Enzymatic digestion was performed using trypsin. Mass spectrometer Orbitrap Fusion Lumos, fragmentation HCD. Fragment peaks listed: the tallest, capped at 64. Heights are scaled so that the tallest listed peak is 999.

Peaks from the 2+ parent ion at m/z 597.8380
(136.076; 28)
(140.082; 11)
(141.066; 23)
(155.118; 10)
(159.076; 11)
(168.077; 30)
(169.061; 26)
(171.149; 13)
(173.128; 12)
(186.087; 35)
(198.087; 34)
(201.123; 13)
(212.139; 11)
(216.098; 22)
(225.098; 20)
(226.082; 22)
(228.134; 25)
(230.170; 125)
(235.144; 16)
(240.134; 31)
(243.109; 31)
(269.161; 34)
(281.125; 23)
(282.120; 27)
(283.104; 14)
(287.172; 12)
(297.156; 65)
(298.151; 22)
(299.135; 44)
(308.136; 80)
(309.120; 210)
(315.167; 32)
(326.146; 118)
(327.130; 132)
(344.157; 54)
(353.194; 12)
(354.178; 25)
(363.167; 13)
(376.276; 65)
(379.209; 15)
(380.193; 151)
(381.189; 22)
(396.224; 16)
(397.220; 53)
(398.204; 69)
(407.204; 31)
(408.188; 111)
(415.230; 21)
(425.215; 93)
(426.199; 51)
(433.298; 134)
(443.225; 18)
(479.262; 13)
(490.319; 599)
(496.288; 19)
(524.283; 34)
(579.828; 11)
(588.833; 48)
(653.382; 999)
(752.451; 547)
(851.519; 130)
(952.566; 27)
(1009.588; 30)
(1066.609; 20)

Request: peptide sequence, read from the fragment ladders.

With m/z 597.8380 and charge 2+, the precursor has a neutral mass of 1193.661 Da.

From a start of water plus a proton (19.018), the y ions read from the C-terminal end:
y1 376.276: +357.258 = K(+229.16)
y2 433.298: +57.022 = G
y3 490.319: +57.021 = G
y4 653.382: +163.063 = Y
y5 752.451: +99.069 = V
y6 851.519: +99.068 = V
y7 952.566: +101.047 = T
y8 1009.588: +57.022 = G
y9 1066.609: +57.021 = G
From the last y ion up to MH+: 128.06 = Q

b series, N-terminal end first, starting from the mass of a proton (1.007):
b2 186.087: +185.080 = possibly A + N, or G + Q
b3 243.109: +57.022 = G
b4 344.157: +101.048 = T
b5 443.225: +99.068 = V

The matched peptide is QGGTVVYGGK(tmt), calculated mass 1193.661 Da.

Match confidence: high
Fragment assignments: {"136.076": "immonium Y", "141.066": "internal GT-H2O", "159.076": "internal GT", "168.077": "b2-H2O", "169.061": "b2-NH3", "173.128": "internal TV-CO", "186.087": "b2", "198.087": "internal GGT-H2O", "201.123": "internal TV", "216.098": "internal GGT", "225.098": "b3-H2O", "226.082": "b3-NH3", "230.170": "tag ion", "243.109": "b3", "315.167": "internal GGTV", "326.146": "b4-H2O", "327.130": "b4-NH3", "344.157": "b4", "376.276": "y1", "415.230": "a5", "425.215": "b5-H2O", "426.199": "b5-NH3", "433.298": "y2", "443.225": "b5", "490.319": "y3", "496.288": "y8-H2O^2+", "524.283": "b6-H2O", "588.833": "precursor-H2O^2+", "653.382": "y4", "752.451": "y5", "851.519": "y6", "952.566": "y7", "1009.588": "y8", "1066.609": "y9"}